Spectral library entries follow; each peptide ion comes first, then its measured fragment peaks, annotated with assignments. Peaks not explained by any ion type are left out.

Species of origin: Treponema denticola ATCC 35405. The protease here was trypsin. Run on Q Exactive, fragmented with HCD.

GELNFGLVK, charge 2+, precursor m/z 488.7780
120.08,48 [immonium F]
129.10,48 [y1-H2O]
130.09,36 [y1-NH3]
147.11,58 [y1]
159.08,100 [a2]
171.11,7 [int. GL]
185.17,8 [int. LV-CO]
187.07,66 [b2]
200.14,8 [int. LN-CO]
205.10,8 [int. FG]
213.16,7 [int. LV]
228.13,28 [int. LN]
228.17,6 [y2-H2O]
234.12,10 [int. NF-CO]
246.18,43 [y2]
262.12,41 [int. NF]
318.18,27 [int. FGL]
319.14,59 [int. NFG]
359.27,7 [y3]
416.29,34 [y4]
432.22,29 [int. LNFG]
563.36,36 [y5]
660.37,15 [y6-NH3]
677.40,33 [y6]
790.48,22 [y7]
P(correct): 0.99

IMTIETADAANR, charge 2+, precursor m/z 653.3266
158.09,12 [y1-NH3]
175.12,48 [y1]
187.14,62 [int. TI-CO]
197.13,9 [int. TI-H2O]
215.09,11 [int. MT-H2O]
215.14,23 [int. TI]
217.14,96 [a2]
233.10,13 [int. MT]
243.13,12 [int. IE]
245.13,47 [b2]
272.14,13 [y2-NH3]
289.16,8 [y2]
328.17,43 [b3-H2O]
346.18,23 [b3]
431.24,100 [y4]
546.26,24 [y5]
617.30,20 [y6]
718.35,66 [y7]
829.38,20 [y8-H2O]
847.39,79 [y8]
960.48,30 [y9]
1061.52,57 [y10]
1192.56,9 [y11]
P(correct): 0.99

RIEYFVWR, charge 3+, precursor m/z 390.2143
120.08,100 [immonium F]
136.08,42 [immonium Y]
157.11,7 [y1-H2O]
158.09,9 [y1-NH3]
159.09,13 [immonium W]
175.12,49 [y1]
242.20,5 [a2]
270.19,8 [b2]
344.17,10 [y2-NH3]
361.20,32 [y2]
371.24,14 [a3]
399.24,44 [b3]
460.27,30 [y3]
534.30,19 [a4]
562.30,20 [b4]
607.34,8 [y4]
681.37,13 [a5]
709.37,5 [b5]
P(correct): 0.99